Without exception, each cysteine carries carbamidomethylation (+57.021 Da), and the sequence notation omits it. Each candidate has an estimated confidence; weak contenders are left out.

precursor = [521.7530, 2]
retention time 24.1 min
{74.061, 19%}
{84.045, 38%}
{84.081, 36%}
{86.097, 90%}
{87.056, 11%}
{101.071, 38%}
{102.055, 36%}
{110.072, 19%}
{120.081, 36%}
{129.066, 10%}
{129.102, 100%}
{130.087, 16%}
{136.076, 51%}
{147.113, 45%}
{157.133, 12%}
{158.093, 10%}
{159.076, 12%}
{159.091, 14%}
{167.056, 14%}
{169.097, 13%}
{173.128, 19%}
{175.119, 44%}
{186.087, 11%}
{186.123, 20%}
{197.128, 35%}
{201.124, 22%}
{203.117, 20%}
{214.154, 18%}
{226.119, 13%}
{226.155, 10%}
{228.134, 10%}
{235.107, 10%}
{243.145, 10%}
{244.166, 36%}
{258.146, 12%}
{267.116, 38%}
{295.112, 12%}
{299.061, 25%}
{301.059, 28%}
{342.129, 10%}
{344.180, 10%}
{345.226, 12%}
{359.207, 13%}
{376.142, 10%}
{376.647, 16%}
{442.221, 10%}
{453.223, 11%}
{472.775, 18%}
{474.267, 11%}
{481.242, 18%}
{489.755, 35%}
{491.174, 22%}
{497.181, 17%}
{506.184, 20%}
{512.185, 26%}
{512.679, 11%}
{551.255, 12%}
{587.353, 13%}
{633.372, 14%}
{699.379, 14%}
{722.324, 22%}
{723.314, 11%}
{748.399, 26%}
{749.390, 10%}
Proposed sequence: M[+15.9949]FDFNKPK
Confidence: probable, 95%
Formula: C48H71N11O13S
Calculated mass: 1041.4954 Da
Precursor mass error: -3.7 ppm
Matched intensity: 30%
Bonds covered: 4 of 7
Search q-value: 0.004
Measured neutral mass: 1041.491 Da
Order not fixed by the main ion series: M1-F2, F4-K6
Peak annotations:
m/z 84.081: imm. K-NH3
m/z 87.056: imm. N
m/z 120.081: imm. F
m/z 129.102: y1-H2O
m/z 130.087: y1-NH3
m/z 147.113: y1
m/z 226.155: y2-H2O
m/z 244.166: y2
m/z 267.116: a2
m/z 295.112: b2
m/z 489.755: precursor-CH4SO²⁺
m/z 633.372: y5
m/z 748.399: y6

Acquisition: Digestion was done with trypsin.